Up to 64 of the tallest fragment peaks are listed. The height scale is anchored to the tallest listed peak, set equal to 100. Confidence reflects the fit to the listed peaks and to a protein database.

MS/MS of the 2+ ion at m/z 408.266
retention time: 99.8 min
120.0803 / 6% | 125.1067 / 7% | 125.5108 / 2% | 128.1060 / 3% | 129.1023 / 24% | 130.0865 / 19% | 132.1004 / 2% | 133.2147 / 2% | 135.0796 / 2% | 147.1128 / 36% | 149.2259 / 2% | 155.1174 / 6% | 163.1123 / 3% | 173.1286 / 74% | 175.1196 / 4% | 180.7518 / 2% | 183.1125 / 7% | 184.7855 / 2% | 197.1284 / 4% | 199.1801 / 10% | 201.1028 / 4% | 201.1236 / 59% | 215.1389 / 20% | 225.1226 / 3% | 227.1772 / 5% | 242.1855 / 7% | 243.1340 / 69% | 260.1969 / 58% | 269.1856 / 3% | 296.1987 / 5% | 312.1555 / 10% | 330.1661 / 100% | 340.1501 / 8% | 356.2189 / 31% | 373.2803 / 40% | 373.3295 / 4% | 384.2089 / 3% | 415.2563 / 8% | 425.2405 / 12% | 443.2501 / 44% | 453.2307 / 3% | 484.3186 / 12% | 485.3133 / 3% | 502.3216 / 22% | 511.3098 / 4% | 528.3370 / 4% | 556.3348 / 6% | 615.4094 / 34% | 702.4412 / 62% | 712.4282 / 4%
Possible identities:
1) LSLELLK 98%
Mods: none | Formula: C38H70N8O11 | Monoisotopic mass: 814.5164 Da | Intensity explained: 89% | Cleavages seen: 6 of 6 | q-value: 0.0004 | Observed mass: 814.517 Da | Residues whose order the peaks leave open: none
Matched peaks:
- y1, 147.1128
- y2, 260.1969
- y3, 373.2803
- y4, 502.3216
- y5, 615.4094
- y6, 702.4412
- b2, 201.1236
- b4, 443.2501
- b5, 556.3348
- y1-H2O, 129.1023
- y1-NH3, 130.0865
- y2-H2O, 242.1855
- b2-H2O, 183.1125
- b3-H2O, 296.1987
- b4-H2O, 425.2405
- a2, 173.1286
- a4, 415.2563
- a5, 528.3370
- int(LL-CO), 199.1801
- int(LE-CO), 215.1389
- int(LE-H2O), 225.1226
- int(LL), 227.1772
- int(LE), 243.1340
- int(SLE-H2O), 312.1555
- int(SLE), 330.1661
- int(LEL), 356.2189

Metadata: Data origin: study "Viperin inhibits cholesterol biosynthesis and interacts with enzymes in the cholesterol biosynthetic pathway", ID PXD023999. The sample was sourced from Homo sapiens. Sample conditions: strain: HEK293T; material: cells; genotype: 3x-FLAG-viperin overexpression; treatment: anti-FLAG pull-down; extract: anti-FLAG immunoprecipitation. Digest: trypsin. The measurements used Orbitrap Fusion as the mass spectrometer and HCD for fragmentation.